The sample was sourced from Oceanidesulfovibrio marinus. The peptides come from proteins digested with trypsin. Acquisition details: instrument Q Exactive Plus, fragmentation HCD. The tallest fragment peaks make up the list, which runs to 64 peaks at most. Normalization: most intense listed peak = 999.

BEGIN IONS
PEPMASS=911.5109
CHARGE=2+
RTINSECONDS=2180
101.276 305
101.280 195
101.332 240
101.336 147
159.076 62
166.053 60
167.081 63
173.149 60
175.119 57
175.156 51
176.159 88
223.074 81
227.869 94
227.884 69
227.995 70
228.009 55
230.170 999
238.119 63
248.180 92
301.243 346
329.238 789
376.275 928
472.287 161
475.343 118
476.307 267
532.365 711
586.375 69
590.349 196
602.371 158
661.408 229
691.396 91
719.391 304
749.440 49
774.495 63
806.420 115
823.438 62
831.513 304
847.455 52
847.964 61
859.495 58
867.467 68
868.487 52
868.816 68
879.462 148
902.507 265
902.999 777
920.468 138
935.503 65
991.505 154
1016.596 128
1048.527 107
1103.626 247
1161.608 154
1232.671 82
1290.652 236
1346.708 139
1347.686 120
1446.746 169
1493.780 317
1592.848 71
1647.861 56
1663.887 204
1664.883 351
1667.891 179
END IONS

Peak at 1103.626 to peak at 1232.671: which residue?
The gap amounts to 129.045; the matching residue is glutamate (E) at residue mass 129.043.

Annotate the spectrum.
376.275 y1, 475.343 y2, 532.365 y3, 661.408 y4, 774.495 y5, 831.513 y6, 1016.596 y8, 1103.626 y9, 1232.671 y10, 1346.708 y11, 1493.780 y12, 329.238 b1, 476.307 b2, 590.349 b3, 719.391 b4, 806.420 b5, 920.468 b6, 991.505 b7, 1048.527 b8, 1161.608 b9, 1290.652 b10, 1446.746 b12, 301.243 a1, 691.396 a4, 902.507 p-H2O++, 902.999 p-NH3++, 230.170 tag ion

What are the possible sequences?
[TMT6plex]-VFNESNAGLEGVK[TMT6plex], 0.99

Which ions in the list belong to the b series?
b1, b2, b3, b4, b5, b6, b7, b8, b9, b10 and b12.

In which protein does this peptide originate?
OmpH family outer membrane protein (E8L03_09855, A0ABX6NF63), residues 103 to 115 (shared; other genes: 1).

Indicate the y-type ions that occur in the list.
y1, y2, y3, y4, y5, y6, y8, y9, y10, y11 and y12.

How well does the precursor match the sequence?
Against the calculated m/z of 911.5092, the error is +1.9 ppm.